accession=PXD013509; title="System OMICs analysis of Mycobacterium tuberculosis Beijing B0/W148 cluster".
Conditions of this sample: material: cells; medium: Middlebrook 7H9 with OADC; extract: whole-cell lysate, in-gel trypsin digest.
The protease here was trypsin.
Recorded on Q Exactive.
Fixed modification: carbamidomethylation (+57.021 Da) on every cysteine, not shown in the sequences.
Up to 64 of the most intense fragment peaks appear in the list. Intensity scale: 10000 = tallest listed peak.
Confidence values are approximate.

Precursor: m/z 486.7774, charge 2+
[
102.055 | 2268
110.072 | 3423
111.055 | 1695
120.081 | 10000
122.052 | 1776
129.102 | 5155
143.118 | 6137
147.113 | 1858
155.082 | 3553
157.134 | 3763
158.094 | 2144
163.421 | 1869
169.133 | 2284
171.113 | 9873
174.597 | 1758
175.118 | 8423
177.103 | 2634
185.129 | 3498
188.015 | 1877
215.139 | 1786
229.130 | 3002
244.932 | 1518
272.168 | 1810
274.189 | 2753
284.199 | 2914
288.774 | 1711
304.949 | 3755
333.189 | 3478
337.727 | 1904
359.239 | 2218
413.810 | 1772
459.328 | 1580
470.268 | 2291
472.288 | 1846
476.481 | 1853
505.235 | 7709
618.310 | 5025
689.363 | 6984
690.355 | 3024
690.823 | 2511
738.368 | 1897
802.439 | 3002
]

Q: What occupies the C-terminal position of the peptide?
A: R = arginine.

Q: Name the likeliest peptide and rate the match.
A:
- VAIALGDSAR 99%

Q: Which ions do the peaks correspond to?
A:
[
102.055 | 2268 unassigned
110.072 | 3423 unassigned
111.055 | 1695 unassigned
120.081 | 10000 unassigned
122.052 | 1776 unassigned
129.102 | 5155 unassigned
143.118 | 6137 a2
147.113 | 1858 unassigned
155.082 | 3553 unassigned
157.134 | 3763 int. AI-CO
158.094 | 2144 y1-NH3
163.421 | 1869 unassigned
169.133 | 2284 unassigned
171.113 | 9873 b2
174.597 | 1758 unassigned
175.118 | 8423 y1
177.103 | 2634 unassigned
185.129 | 3498 int. AI
188.015 | 1877 unassigned
215.139 | 1786 unassigned
229.130 | 3002 y2-NH3
244.932 | 1518 unassigned
272.168 | 1810 unassigned
274.189 | 2753 unassigned
284.199 | 2914 b3
288.774 | 1711 unassigned
304.949 | 3755 unassigned
333.189 | 3478 y3
337.727 | 1904 unassigned
359.239 | 2218 unassigned
413.810 | 1772 unassigned
459.328 | 1580 unassigned
470.268 | 2291 unassigned
472.288 | 1846 unassigned
476.481 | 1853 unassigned
505.235 | 7709 y5
618.310 | 5025 y6
689.363 | 6984 y7
690.355 | 3024 unassigned
690.823 | 2511 unassigned
738.368 | 1897 unassigned
802.439 | 3002 y8
]

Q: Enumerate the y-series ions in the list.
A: y1, y3, y5, y6, y7 and y8.

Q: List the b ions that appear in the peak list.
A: b2 and b3.

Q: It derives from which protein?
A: Phosphate-specific transport system accessory protein PhoU homolog 1 (phoU1, P9WI97), residues 127 to 136.

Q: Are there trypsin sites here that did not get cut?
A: Count: 0.